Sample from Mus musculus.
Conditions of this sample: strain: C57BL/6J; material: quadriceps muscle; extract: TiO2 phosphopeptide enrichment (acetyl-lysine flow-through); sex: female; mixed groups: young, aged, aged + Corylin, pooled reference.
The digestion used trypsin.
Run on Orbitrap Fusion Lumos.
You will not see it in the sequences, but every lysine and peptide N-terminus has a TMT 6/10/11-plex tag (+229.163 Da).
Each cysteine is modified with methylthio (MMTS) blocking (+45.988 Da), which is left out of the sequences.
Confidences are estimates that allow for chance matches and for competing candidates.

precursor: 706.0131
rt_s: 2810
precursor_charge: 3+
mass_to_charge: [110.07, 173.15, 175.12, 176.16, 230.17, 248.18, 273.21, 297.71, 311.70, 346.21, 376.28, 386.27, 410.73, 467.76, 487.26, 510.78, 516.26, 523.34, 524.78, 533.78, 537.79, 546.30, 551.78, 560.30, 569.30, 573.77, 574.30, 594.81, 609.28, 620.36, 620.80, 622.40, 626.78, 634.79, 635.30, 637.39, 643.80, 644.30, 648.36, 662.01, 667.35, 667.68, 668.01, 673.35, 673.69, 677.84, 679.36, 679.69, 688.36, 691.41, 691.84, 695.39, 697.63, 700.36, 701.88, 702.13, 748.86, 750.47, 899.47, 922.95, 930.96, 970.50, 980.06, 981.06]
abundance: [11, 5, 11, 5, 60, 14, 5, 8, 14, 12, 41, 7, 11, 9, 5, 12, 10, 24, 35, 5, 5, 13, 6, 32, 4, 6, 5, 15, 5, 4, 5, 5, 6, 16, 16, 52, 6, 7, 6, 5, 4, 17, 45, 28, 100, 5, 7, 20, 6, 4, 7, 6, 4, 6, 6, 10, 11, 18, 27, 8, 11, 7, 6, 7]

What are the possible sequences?
RVHS[Phospho]ENNACINFK (prob. 0.99)

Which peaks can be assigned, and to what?
  110.07 imm(H)
  230.17 cleaved tag
  311.70 b3^2
  346.21 b4-H3PO4^2
  376.28 y1
  386.27 b1
  410.73 b5-H3PO4^2
  467.76 b6-H3PO4^2
  523.34 y2
  524.78 b7-H3PO4^2
  560.30 b8-H3PO4^2
  573.77 b7^2
  609.28 b8^2
  620.36 y3-NH3
  622.40 b3
  634.79 b9-H3PO4^2
  635.30 b9-H3PO4^2 13C
  637.39 y3
  673.35 prec-H3PO4^3
  691.41 b4-H3PO4
  750.47 y4
  899.47 y5
  970.50 y6

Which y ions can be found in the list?
y1, y2, y3, y4, y5 and y6.

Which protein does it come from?
Cyclin-dependent kinase 14 (Cdk14, O35495), residues 92 to 104.